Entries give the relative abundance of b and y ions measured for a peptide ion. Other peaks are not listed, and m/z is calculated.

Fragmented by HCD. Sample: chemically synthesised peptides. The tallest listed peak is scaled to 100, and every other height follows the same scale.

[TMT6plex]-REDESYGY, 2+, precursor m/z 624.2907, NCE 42
mz[182.081] = 100 y1
mz[239.103] = 55 y2
mz[380.195] = 65 b4²⁺
mz[386.271] = 15 b1
mz[402.166] = 3 y3
mz[423.711] = 50 b5²⁺
mz[505.243] = 12 b6²⁺
mz[515.314] = 10 b2
mz[533.754] = 12 b7²⁺
mz[630.341] = 55 b3
mz[759.383] = 30 b4
mz[846.415] = 25 b5
mz[1009.479] = 5 b6
mz[1066.500] = 5 b7

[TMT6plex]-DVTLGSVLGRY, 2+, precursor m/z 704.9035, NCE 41
mz[182.081] = 8 y1
mz[338.182] = 7 y2
mz[345.197] = 100 b1
mz[395.204] = 6 y3
mz[444.266] = 35 b2
mz[508.288] = 8 y4
mz[545.313] = 57 b3
mz[607.356] = 5 y5
mz[614.367] = 14 b10²⁺
mz[658.397] = 30 b4
mz[694.388] = 4 y6
mz[715.419] = 52 b5
mz[751.410] = 21 y7
mz[802.451] = 98 b6
mz[864.494] = 15 y8
mz[901.519] = 62 b7
mz[965.541] = 23 y9
mz[1014.603] = 8 b8
mz[1064.610] = 55 y10
mz[1071.625] = 9 b9

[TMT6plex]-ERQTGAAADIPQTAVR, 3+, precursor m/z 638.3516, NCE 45
mz[175.119] = 70 y1
mz[258.161] = 15 b2²⁺
mz[274.187] = 8 y2
mz[336.195] = 6 y6²⁺
mz[345.224] = 12 y3
mz[359.213] = 17 b1
mz[401.224] = 8 b5²⁺
mz[436.743] = 20 b6²⁺
mz[446.272] = 21 y4
mz[472.262] = 20 b7²⁺
mz[507.780] = 15 b8²⁺
mz[515.314] = 14 b2
mz[565.294] = 100 b9²⁺
mz[574.331] = 21 y5
mz[621.836] = 8 b10²⁺
mz[671.383] = 69 y6
mz[801.442] = 5 b5
mz[872.479] = 6 b6
mz[899.495] = 10 y8
mz[943.516] = 4 b7
mz[970.532] = 5 y9
mz[1041.569] = 5 y10
mz[1129.580] = 30 b9

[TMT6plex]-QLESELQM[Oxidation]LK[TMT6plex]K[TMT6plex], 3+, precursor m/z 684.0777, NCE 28
mz[358.229] = 100 b1
mz[367.270] = 18 y2²⁺
mz[376.276] = 77 y1
mz[423.812] = 37 y3²⁺
mz[471.313] = 37 b2
mz[497.330] = 30 y4²⁺
mz[561.359] = 27 y5²⁺
mz[600.355] = 52 b3
mz[617.901] = 67 y6²⁺
mz[687.387] = 10 b4
mz[725.939] = 54 y8²⁺
mz[733.534] = 21 y2
mz[790.460] = 28 y9²⁺
mz[816.430] = 52 b5
mz[837.979] = 36 b10²⁺
mz[847.002] = 75 y10²⁺
mz[929.514] = 23 b6

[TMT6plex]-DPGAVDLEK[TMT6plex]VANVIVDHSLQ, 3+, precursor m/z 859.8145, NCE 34
mz[147.076] = 23 y1
mz[260.160] = 7 y2
mz[345.197] = 100 b1
mz[347.193] = 4 y3
mz[442.250] = 1 b2
mz[484.251] = 20 y4
mz[499.271] = 3 b3
mz[570.308] = 14 b4
mz[599.278] = 13 y5
mz[669.377] = 9 b5
mz[692.398] = 33 b9²⁺
mz[698.347] = 5 y6
mz[741.932] = 29 b10²⁺
mz[776.456] = 2 y12²⁺
mz[777.451] = 24 b11²⁺
mz[784.404] = 29 b6
mz[834.472] = 63 b12²⁺
mz[884.006] = 68 b13²⁺
mz[897.520] = 6 y14²⁺
mz[910.499] = 1 y8
mz[940.548] = 44 b14²⁺
mz[990.083] = 25 b15²⁺
mz[1024.542] = 2 y9
mz[1026.531] = 4 b8
mz[1047.596] = 80 b16²⁺
mz[1095.579] = 1 y10
mz[1116.125] = 2 b17²⁺
mz[1117.123] = 5 y19²⁺

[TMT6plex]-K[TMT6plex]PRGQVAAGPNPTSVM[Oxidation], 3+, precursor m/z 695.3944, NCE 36
mz[166.053] = 36 y1
mz[265.122] = 13 y2
mz[352.154] = 5 y3
mz[453.201] = 1 y4
mz[550.254] = 10 y5
mz[562.869] = 2 b6²⁺
mz[587.428] = 4 b1
mz[598.387] = 7 b7²⁺
mz[633.906] = 10 b8²⁺
mz[662.417] = 27 b9²⁺
mz[710.943] = 4 b10²⁺
mz[767.965] = 100 b11²⁺
mz[816.491] = 3 b12²⁺
mz[867.015] = 11 b13²⁺
mz[910.531] = 11 b14²⁺
mz[960.065] = 2 b15²⁺
mz[1195.768] = 1 b7
mz[1266.805] = 1 b8
mz[1323.826] = 3 b9
mz[1534.922] = 1 b11

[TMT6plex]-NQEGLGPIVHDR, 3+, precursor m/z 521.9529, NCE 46
mz[175.119] = 74 y1
mz[214.106] = 9 y3²⁺
mz[263.640] = 3 y4²⁺
mz[290.146] = 16 y2
mz[344.213] = 44 b1
mz[368.709] = 3 y6²⁺
mz[397.219] = 1 y7²⁺
mz[427.205] = 36 y3
mz[472.272] = 65 b2
mz[526.273] = 59 y4
mz[601.314] = 49 b3
mz[639.357] = 24 y5
mz[658.336] = 100 b4
mz[736.410] = 18 y6
mz[771.420] = 12 b5
mz[793.432] = 19 y7
mz[828.441] = 22 b6
mz[906.516] = 2 y8
mz[963.537] = 2 y9

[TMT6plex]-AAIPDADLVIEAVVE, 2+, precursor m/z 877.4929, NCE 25
mz[148.060] = 7 y1
mz[247.129] = 27 y2
mz[346.197] = 7 y3
mz[417.234] = 7 y4
mz[485.328] = 40 b3
mz[546.277] = 7 y5
mz[883.472] = 40 b7
mz[996.556] = 53 b8
mz[1095.625] = 100 b9
mz[1208.709] = 27 b10
mz[1337.751] = 7 b11
mz[1408.788] = 13 b12

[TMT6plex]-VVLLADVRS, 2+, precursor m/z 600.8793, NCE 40
mz[262.151] = 26 y2
mz[329.239] = 100 b1
mz[361.219] = 88 y3
mz[428.307] = 70 b2
mz[476.246] = 5 y4
mz[541.391] = 92 b3
mz[547.283] = 12 y5
mz[654.475] = 56 b4
mz[660.367] = 15 y6
mz[725.512] = 21 b5
mz[773.452] = 35 y7
mz[840.539] = 35 b6
mz[872.520] = 55 y8

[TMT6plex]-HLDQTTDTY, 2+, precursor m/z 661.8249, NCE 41
mz[182.081] = 20 y1
mz[283.129] = 9 y2
mz[362.203] = 13 b4²⁺
mz[367.229] = 67 b1
mz[412.727] = 3 b5²⁺
mz[480.313] = 25 b2
mz[595.340] = 100 b3
mz[723.399] = 26 b4
mz[824.446] = 4 b5
mz[1040.521] = 6 b7

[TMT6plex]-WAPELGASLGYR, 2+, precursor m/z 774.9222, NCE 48
mz[175.119] = 70 y1
mz[338.182] = 7 y2
mz[395.204] = 12 y3
mz[416.250] = 100 b1
mz[487.287] = 58 b2
mz[508.288] = 14 y4
mz[595.320] = 5 y5
mz[713.382] = 43 b4
mz[723.378] = 12 y7
mz[826.466] = 8 b5
mz[836.462] = 20 y8
mz[883.488] = 11 b6
mz[954.525] = 5 b7
mz[965.505] = 5 y9
mz[1041.557] = 5 b8
mz[1062.558] = 12 y10
mz[1133.595] = 9 y11

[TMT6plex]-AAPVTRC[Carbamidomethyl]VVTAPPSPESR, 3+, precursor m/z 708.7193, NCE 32
mz[175.119] = 33 y1
mz[262.151] = 100 y2
mz[301.207] = 22 b1
mz[372.244] = 33 b2
mz[385.196] = 33 y7²⁺
mz[413.261] = 33 b6²⁺
mz[542.810] = 11 b8²⁺
mz[568.366] = 11 b4
mz[592.345] = 11 b9²⁺
mz[642.868] = 33 b10²⁺
mz[672.331] = 22 y6
mz[678.387] = 89 b11²⁺
mz[726.913] = 11 b12²⁺
mz[769.384] = 78 y7
mz[818.956] = 33 b14²⁺
mz[840.421] = 22 y8
mz[876.957] = 33 y16²⁺
mz[912.475] = 22 y17²⁺
mz[932.003] = 67 b16²⁺
mz[941.469] = 33 y9
mz[975.519] = 22 b17²⁺
mz[1040.537] = 22 y10
mz[1139.605] = 11 y11
mz[1299.636] = 11 y12
mz[1355.767] = 22 b11

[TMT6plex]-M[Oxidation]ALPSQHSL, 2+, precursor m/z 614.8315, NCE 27
mz[110.071] = 40 H immonium
mz[219.134] = 3 y2
mz[356.193] = 39 y3
mz[448.243] = 3 b2
mz[484.251] = 6 y4
mz[505.768] = 79 b7²⁺
mz[549.284] = 100 b8²⁺
mz[561.327] = 27 b3
mz[668.336] = 11 y6
mz[745.412] = 7 b5
mz[873.470] = 56 b6

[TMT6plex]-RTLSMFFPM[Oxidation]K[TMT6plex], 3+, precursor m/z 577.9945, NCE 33
mz[310.686] = 70 y3²⁺
mz[344.221] = 2 b4²⁺
mz[376.276] = 18 y1
mz[384.220] = 10 y4²⁺
mz[409.741] = 15 b5²⁺
mz[483.276] = 65 b6²⁺
mz[523.311] = 10 y2
mz[556.810] = 100 b7²⁺
mz[605.336] = 8 b8²⁺
mz[620.364] = 55 y3
mz[767.432] = 2 y4
mz[818.476] = 5 b5
mz[965.544] = 18 b6
mz[1112.612] = 12 b7